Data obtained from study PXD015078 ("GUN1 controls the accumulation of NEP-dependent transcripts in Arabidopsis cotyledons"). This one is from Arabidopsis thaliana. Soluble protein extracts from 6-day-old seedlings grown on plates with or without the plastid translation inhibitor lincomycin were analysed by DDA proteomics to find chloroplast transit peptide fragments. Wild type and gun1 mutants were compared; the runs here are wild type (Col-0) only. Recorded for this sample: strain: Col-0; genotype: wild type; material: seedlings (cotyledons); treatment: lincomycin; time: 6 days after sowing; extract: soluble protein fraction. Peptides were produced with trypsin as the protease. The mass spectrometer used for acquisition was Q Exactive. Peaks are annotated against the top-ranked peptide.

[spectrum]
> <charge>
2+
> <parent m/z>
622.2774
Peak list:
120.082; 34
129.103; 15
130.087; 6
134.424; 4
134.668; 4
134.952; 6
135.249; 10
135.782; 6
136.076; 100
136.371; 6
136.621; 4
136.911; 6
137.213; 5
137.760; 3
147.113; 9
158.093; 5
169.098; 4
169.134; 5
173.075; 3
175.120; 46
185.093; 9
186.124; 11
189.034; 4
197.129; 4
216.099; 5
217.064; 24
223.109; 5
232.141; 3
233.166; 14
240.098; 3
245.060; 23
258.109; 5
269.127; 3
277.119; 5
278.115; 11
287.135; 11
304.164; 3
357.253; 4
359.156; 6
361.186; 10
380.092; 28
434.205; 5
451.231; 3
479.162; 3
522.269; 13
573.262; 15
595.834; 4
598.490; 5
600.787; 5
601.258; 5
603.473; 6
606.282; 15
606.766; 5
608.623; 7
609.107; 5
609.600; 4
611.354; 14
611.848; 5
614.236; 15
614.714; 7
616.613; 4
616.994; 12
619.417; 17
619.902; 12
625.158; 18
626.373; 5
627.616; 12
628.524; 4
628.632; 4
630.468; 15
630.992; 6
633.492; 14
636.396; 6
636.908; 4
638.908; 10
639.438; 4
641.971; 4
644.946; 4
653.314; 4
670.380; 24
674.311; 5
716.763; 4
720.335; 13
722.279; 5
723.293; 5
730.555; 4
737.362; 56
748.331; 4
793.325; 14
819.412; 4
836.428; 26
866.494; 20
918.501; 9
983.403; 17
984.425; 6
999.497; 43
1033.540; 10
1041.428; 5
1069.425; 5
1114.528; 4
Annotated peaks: 175.120 -> y1 +R, 304.164 -> y2 +E, 451.231 -> y3 +F, 522.269 -> y4 +A, 737.362 -> y6 +NT, 836.428 -> y7 +V, 999.497 -> y8 +Y, 245.060 -> b2 +M[Oxidation]D[Dehydrated], 722.279 -> b6, 793.325 -> b7 +A, 1069.425 -> b9 +FE, 158.093 -> y1-NH3, 287.135 -> y2-NH3, 434.205 -> y3-NH3, 606.282 -> y5-NH3, 720.335 -> y6-NH3, 819.412 -> y7-NH3, 217.064 -> a2, 216.099 -> internal-NT, 277.119 -> internal-FE, 120.082 -> imm F, 136.076 -> imm Y
Possible peptides:
#1 M[Oxidation]D[Dehydrated]YVNTAFER [0.90]
PTMs: oxidation on M1 and dehydration on D2
Theoretical neutral mass: 1242.5339 Da
Precursor error: +5.1 ppm
Backbone bonds with an ion: 7 of 9
From protein: Cinnamyl alcohol dehydrogenase 5 (CAD5, O49482)
Organism: Arabidopsis thaliana
Neutral mass: 1242.540 Da
Stretches of unproven order: M1-D2, N5-T6